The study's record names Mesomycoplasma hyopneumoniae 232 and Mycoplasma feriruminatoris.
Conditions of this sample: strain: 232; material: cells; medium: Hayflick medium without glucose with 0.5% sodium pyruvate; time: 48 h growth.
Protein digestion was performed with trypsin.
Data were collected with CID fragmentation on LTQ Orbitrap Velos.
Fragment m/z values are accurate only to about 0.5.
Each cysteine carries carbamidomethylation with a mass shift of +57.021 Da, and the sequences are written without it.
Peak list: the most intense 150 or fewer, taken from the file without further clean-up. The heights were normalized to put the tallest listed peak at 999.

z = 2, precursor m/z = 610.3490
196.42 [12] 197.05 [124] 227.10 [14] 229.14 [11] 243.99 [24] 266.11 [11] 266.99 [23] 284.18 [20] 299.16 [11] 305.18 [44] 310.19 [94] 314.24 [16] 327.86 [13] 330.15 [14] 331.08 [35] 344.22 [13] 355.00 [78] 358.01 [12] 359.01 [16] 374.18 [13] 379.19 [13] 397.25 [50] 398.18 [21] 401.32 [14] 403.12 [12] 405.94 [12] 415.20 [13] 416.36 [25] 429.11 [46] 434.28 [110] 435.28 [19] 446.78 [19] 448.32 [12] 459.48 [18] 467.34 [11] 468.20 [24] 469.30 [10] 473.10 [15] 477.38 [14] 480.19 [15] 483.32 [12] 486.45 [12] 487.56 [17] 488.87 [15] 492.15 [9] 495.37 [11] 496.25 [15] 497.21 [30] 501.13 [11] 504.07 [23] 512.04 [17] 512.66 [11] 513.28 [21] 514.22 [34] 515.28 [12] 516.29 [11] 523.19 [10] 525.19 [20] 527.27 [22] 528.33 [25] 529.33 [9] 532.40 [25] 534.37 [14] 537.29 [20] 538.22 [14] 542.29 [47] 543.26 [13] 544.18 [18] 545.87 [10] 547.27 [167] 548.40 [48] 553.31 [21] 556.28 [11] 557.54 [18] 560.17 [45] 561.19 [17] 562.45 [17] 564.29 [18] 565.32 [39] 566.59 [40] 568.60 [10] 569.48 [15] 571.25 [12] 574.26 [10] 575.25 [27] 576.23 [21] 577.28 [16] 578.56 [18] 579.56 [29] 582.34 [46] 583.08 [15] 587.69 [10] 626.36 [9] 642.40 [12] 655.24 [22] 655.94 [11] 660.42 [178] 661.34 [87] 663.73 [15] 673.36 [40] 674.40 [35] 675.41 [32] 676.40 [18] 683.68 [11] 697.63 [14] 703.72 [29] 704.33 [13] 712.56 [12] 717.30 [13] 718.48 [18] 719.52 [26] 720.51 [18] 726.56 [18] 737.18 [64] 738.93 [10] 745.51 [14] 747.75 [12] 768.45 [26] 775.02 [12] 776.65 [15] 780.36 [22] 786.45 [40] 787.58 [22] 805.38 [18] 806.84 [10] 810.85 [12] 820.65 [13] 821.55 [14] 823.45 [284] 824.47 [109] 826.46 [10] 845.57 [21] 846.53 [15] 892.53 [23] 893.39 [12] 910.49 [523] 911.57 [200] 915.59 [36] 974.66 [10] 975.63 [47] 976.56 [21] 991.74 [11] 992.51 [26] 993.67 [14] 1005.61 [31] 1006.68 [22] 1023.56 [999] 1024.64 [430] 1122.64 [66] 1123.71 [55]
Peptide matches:
1. PVLSYILESAK (0.99)
Modified residues: none | Intensity explained: 63% | Cleavages seen: 8 of 10 | Protein match: Lipoprotein (mhp377, Q600S7) | Location: 200-210 | Taxon: Mesomycoplasma hyopneumoniae | Stretches of unproven order: S9-K11
Peak identities: 305.18 = y3 +SAK | 434.28 = y4 +E | 547.27 = y5 +L | 660.42 = y6 +I | 823.45 = y7 +Y | 910.49 = y8 +S | 1023.56 = y9 +L | 1122.64 = y10 +V | 197.05 = b2 +PV | 310.19 = b3 +L | 397.25 = b4 +S | 673.36 = b6 +YI | 786.45 = b7 +L | 915.59 = b8 +E | 892.53 = y8-18 | 1005.61 = y9-18 | 542.29 = b5-18 | 768.45 = b7-18 | 435.28 = y4 isotope | 543.26 = b5-18 isotope | 548.40 = y5 isotope | 661.34 = y6 isotope | 787.58 = b7 isotope | 824.47 = y7 isotope | 893.39 = y8-18 isotope | 911.57 = y8 isotope | 1006.68 = y9-18 isotope | 1024.64 = y9 isotope | 1123.71 = y10 isotope